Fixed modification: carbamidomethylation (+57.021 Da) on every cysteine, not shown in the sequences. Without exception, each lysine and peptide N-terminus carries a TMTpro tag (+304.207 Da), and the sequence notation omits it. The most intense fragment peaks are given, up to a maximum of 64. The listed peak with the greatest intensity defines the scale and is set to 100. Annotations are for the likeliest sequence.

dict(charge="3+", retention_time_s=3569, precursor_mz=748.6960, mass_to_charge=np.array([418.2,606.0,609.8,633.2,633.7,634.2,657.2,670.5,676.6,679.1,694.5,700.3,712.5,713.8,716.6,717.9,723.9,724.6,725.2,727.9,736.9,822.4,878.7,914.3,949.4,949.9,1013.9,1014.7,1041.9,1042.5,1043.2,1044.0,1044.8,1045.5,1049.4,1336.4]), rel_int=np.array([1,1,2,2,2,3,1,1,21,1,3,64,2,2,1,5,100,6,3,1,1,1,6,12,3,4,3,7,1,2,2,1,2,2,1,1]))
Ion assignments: 676.6 [b10-H2O++]; 723.9 [b19+++]; 878.7 [b14++]; 914.3 [b15++ or y19++]; 949.9 [b16++]; 1013.9 [b17++]
Putative peptide: LQNGEHEEAGTGDLAAEAAG
Conf.: near certain, 99%
Mods: only the fixed ones
Calculated mass: 2243.0627 Da
Precursor mass error: +1.6 ppm
Protein match: Guanylyl cyclase-activating protein 1 (Guca1a, P43081)
Species: Mus musculus
Measured neutral mass: 2243.066 Da
Order taken from the database: L1-L14

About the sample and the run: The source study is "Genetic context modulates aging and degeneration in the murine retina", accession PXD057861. Sampled organism(s): Mus musculus. The sample: material: retina; mixed conditions: nine mouse strains at 4, 12 and 18 months, both sexes, plus pooled carrier channel. Proteolysis: trypsin. Spectra from Orbitrap Eclipse, fragmentation method CID. The fragment scans are low resolution (about ±0.5 m/z).